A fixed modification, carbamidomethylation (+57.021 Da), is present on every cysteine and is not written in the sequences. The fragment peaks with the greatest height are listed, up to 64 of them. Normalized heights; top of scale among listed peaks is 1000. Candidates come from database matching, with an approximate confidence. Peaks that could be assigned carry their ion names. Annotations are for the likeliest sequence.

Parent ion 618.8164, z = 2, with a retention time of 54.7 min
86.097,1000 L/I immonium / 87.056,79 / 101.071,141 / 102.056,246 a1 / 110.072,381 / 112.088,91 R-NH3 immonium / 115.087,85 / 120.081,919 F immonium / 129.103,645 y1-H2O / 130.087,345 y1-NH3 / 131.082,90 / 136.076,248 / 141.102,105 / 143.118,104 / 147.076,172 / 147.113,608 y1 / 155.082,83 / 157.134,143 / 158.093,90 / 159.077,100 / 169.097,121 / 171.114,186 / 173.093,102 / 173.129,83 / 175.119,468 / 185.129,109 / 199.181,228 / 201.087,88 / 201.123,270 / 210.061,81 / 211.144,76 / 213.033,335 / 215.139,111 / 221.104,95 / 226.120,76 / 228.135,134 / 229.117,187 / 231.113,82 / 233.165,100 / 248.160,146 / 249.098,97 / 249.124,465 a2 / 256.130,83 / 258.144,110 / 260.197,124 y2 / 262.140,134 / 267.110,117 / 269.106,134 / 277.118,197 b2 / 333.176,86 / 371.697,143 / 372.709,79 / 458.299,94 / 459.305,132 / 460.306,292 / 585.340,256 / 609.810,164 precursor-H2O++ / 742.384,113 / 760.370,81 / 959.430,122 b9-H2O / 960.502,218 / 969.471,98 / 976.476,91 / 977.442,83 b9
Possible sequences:
1. EFGSDGRVELK, probability 90%
Modified residues: none
Chemical formula: C53H85N15O19
Precursor mass error: +2.9 ppm
Bond coverage: 3 of 10
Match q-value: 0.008
Precursor neutral mass: 1235.618 Da
Residues whose order the peaks leave open: E1-F2, G3-E9

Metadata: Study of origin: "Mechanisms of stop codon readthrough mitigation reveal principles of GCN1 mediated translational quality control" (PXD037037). The study's record names Caenorhabditis elegans and Homo sapiens. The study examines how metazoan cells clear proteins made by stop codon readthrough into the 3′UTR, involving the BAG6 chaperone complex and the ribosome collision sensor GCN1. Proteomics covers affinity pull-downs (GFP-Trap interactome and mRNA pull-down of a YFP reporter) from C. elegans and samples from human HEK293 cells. Proteolytic enzyme: trypsin. Tandem mass spectra were obtained on Q Exactive HF by means of HCD fragmentation.